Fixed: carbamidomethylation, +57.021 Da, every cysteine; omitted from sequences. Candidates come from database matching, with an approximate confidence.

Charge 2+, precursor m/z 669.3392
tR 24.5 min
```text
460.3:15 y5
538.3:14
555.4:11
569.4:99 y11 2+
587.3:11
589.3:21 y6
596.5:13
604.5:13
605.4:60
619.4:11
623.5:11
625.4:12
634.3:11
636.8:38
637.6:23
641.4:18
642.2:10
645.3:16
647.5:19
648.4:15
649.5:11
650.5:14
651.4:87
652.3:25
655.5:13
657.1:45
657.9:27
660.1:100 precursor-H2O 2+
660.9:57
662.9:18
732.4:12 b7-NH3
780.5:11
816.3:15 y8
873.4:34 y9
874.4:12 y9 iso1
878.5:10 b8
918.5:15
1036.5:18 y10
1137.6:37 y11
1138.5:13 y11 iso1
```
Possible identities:
1. TVTYGNIEGNAAK (99%)
Molecular formula: C57H92N16O21 | Monoisotopic mass: 1336.6623 Da | Precursor mass error: +1.2 ppm | Share of listed intensity explained: 38% | Neutral mass: 1336.664 Da | Stretches of unproven order: T1-V2, N6-I7, G9-K13

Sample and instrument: Instrument and fragmentation method: Orbitrap Fusion ETD, CID. Expect fragment mass errors of up to 0.5 m/z. Source: synthetic peptides.